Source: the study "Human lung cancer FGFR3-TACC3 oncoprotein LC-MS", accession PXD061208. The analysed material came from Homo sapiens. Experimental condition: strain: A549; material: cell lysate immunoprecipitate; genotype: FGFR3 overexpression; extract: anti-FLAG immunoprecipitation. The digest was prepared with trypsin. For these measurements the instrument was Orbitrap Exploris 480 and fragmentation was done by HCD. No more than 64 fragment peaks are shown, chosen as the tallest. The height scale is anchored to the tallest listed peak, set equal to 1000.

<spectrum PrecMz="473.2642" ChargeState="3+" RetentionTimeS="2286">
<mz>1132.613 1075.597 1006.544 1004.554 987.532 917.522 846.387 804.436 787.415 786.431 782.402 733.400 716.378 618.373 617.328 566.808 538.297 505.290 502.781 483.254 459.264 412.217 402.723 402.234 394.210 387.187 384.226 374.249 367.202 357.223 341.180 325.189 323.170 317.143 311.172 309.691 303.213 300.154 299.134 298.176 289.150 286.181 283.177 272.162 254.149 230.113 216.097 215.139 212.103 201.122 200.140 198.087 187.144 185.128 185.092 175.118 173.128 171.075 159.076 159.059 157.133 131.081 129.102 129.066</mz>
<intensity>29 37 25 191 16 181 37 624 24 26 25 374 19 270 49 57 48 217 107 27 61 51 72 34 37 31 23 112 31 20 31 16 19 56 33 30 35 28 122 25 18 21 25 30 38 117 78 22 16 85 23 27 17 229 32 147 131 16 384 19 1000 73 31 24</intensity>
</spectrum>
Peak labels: y1 at 175.118; y2 at 303.213; y3 at 374.249; y4 at 505.290; y5 at 618.373; y5++ at 309.691; y6 at 733.400; y6++ at 367.202; y7 at 804.436; y7++ at 402.723; y8 at 917.522; y8++ at 459.264; y9 at 1004.554; y9++ at 502.781; y10 at 1075.597; y10++ at 538.297; y11 at 1132.613; y11++ at 566.808; y12++ at 617.328; b2 at 185.128; y3-NH3 at 357.223; y6-NH3 at 716.378; y7-H2O at 786.431; y7-NH3 at 787.415; y7-NH3++ at 394.210; y9-NH3 at 987.532; b4-H2O at 325.189; b6-H2O at 483.254; b9-H2O at 782.402; a2 at 157.133; GA internal at 129.066; TG-CO internal at 131.081; TG internal at 159.076; SL-CO internal at 173.128; IT-CO internal at 187.144; GAS-H2O internal at 198.087; AK internal at 200.140; SL internal at 201.122; TGA-H2O internal at 212.103; IT internal at 215.139; GAS internal at 216.097; TGA internal at 230.113; ITG-H2O internal at 254.149; ITG internal at 272.162; LAD internal at 300.154; TGAS internal at 317.143; SLAD internal at 387.187
Best candidate: AITGASLADIMAKR - firm, 99%
Mods: none; Chemical formula: C60H108N18O19S; Calculated monoisotopic mass: 1416.7759 Da; Explained intensity: 90%; Bond coverage: 12 of 13; Source protein: Large ribosomal subunit protein eL24 (RPL24, P83731); Protein positions: 81-94; Organism: Homo sapiens; Precursor neutral mass: 1416.771 Da; Stretches of unproven order: A1-I2